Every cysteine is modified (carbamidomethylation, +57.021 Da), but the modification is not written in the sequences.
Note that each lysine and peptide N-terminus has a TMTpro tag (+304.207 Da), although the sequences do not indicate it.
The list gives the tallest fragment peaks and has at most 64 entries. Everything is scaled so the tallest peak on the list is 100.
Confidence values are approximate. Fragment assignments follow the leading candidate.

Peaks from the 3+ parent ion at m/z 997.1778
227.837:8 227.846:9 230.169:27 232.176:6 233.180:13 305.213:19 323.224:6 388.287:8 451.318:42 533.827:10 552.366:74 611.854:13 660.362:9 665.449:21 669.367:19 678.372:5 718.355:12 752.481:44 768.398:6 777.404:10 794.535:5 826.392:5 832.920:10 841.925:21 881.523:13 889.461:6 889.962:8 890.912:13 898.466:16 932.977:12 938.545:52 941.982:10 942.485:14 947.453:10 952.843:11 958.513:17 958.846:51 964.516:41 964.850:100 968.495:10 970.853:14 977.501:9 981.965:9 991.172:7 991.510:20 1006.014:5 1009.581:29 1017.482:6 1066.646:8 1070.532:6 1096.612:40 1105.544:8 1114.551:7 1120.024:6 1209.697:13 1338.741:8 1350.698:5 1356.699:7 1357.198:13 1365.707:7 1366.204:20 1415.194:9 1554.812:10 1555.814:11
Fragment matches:
- 451.318: y1 +K
- 552.366: y2 +T
- 665.449: y3 +I
- 752.481: y4 +S
- 881.523: y5 +E
- 938.545: y6 +G
- 1009.581: y7 +A
- 1096.612: y8 +S
- 1209.697: y9 +L
- 1338.741: y10 +E
- 1554.812: y12 +SE
- 794.535: b2 +GK
- 1066.646: b5 +GTN
- 533.827: b5^2
- 718.355: b8^2 +SS[+79.9663]D
- 826.392: b10^2 +SE
- 890.912: b11^2 +E
- 947.453: b12^2 +L
- 611.854: b7-98^2
- 669.367: b8-98^2
- 777.404: b10-98^2
- 841.925: b11-98^2
- 898.466: b12-98^2
- 941.982: b13-98^2
- 981.965: b13-18^2
- 977.501: b14-98^2
- 1017.482: b14-18^2
- 1006.014: b15-98^2
- 1070.532: b16-98^2
- 964.516: precursor-98^3
- 991.172: precursor-18^3
- 305.213: intact tag
- 942.485: b13-98^2 13C
- 964.850: precursor-98^3 13C
- 991.510: precursor-18^3 13C
- 1555.814: y12 13C
Best hit: GKGTNSS[+79.9663]DSEELSAGESITK [55%]; else GKGTNS[+79.9663]SDSEELSAGESITK [40%]
Species: Homo sapiens

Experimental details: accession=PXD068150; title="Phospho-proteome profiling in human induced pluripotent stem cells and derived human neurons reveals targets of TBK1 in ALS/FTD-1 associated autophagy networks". The biological material was derived from Homo sapiens. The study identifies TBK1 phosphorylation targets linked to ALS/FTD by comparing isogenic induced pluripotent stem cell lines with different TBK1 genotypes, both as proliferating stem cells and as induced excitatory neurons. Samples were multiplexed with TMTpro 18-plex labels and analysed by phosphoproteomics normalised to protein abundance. Sample details: method: TMTpro 18-plex, Orbitrap HCD MS2. Enzyme: trypsin. The peptide ions were fragmented by HCD.